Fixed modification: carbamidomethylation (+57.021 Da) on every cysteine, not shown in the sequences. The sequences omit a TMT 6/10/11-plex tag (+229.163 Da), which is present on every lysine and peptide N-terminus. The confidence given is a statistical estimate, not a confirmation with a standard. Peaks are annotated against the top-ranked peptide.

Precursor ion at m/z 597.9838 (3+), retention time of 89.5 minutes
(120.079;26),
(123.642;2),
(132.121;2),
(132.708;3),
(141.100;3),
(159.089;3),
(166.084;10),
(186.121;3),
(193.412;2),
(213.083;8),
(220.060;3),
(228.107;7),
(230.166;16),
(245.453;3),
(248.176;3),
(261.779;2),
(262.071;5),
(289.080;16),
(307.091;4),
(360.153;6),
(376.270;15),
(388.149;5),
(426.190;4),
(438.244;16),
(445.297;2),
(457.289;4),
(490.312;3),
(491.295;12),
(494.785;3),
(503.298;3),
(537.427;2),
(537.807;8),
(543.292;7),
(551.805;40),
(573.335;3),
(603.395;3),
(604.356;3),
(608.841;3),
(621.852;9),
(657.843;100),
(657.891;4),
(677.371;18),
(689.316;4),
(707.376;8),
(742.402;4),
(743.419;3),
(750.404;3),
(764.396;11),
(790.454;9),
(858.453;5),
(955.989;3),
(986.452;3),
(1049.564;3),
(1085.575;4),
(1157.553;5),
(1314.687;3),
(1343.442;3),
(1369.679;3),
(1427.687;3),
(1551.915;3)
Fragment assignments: 120.079 imm F | 166.084 y_1 | 213.083 internal-PD | 230.166 intact tag | 426.190 internal-NPDV | 438.244 b_5++ | 457.289 b_2 | 494.785 b_6++ | 543.292 b_7-NH3++ | 551.805 b_7++ | 604.356 b_3 | 657.843 b_9++ | 707.376 b_10++ | 764.396 b_11++ | 858.453 b_5-NH3 | 1085.575 b_7-NH3 | 1314.687 b_9
Best candidate: VQFRDLNPDVNVF
How sure: almost certain, 99%
Alternatives: none in contention
Molecular formula: C79[13C]4H127N20[15N]O23; Calculated monoisotopic mass: 1790.9518 Da; Mass error: -12.4 ppm; Bond coverage: 9 of 12; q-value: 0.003; Protein match: V-type proton ATPase 116 kDa subunit a 1 (Atp6v0a1, Q9Z1G4); Residues: 35-47; Taxon: Mus musculus

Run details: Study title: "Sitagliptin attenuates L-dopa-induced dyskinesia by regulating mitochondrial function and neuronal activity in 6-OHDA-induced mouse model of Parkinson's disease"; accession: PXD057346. Species of origin: Mus musculus. Sample conditions: run type: fraction series; material: striatum; mixed conditions: vehicle + L-dopa and sitagliptin + L-dopa; fraction: fraction 09. The peptides result from digestion with trypsin. MS/MS on Orbitrap Exploris 240, fragmentation by HCD.